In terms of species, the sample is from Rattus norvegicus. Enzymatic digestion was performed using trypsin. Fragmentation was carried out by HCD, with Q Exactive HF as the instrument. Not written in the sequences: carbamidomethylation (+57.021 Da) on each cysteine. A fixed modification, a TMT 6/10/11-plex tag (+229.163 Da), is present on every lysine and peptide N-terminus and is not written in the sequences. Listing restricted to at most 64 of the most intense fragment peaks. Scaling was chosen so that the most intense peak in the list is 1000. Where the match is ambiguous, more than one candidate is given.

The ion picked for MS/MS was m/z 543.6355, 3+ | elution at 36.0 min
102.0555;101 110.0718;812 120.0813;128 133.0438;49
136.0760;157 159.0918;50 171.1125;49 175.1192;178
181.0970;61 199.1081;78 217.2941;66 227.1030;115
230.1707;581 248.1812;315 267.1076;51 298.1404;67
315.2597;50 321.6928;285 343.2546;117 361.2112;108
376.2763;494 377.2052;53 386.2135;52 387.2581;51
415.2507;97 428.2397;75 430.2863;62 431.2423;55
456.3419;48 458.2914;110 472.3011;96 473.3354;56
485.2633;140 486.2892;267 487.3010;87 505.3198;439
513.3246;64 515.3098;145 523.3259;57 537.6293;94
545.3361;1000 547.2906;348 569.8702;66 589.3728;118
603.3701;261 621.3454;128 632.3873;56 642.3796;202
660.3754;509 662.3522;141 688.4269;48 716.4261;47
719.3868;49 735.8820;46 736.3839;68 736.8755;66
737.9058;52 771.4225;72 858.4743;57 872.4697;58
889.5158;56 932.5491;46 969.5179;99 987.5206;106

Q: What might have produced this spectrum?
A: MWIPTEHEK
Probability correct: 99%
Lower-ranked matches: -

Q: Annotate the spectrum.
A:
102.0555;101[Imm-E] 110.0718;812[Imm-H] 120.0813;128[?] 133.0438;49[?]
136.0760;157[?] 159.0918;50[Imm-W] 171.1125;49[int PT-CO] 175.1192;178[?]
181.0970;61[int PT-H2O] 199.1081;78[int PT] 217.2941;66[?] 227.1030;115[?]
230.1707;581[whole tag] 248.1812;315[?] 267.1076;51[int EH] 298.1404;67[?]
315.2597;50[?] 321.6928;285[y3++] 343.2546;117[?] 361.2112;108[b1]
376.2763;494[y1] 377.2052;53[y4-H2O++] 386.2135;52[y4++] 387.2581;51[?]
415.2507;97[?] 428.2397;75[?] 430.2863;62[?] 431.2423;55[?]
456.3419;48[?] 458.2914;110[?] 472.3011;96[?] 473.3354;56[?]
485.2633;140[y6++] 486.2892;267[?] 487.3010;87[?] 505.3198;439[y2]
513.3246;64[?] 515.3098;145[?] 523.3259;57[?] 537.6293;94[prec-H2O+++]
545.3361;1000[?] 547.2906;348[b2] 569.8702;66[?] 589.3728;118[?]
603.3701;261[?] 621.3454;128[?] 632.3873;56[a3] 642.3796;202[y3]
660.3754;509[b3] 662.3522;141[?] 688.4269;48[?] 716.4261;47[?]
719.3868;49[?] 735.8820;46[?] 736.3839;68[?] 736.8755;66[?]
737.9058;52[?] 771.4225;72[y4] 858.4743;57[b5] 872.4697;58[y5]
889.5158;56[?] 932.5491;46[?] 969.5179;99[y6] 987.5206;106[b6]

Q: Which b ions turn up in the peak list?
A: b1, b2, b3, b5 and b6.

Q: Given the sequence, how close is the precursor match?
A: theoretical_mz=543.6339; error=+3.0 ppm.

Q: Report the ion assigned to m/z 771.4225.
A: Ion y4 is the peak at m/z 771.4225: the last 4 residues (EHEK), charge 1+.

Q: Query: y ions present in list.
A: y1, y2, y3, y4, y5 and y6.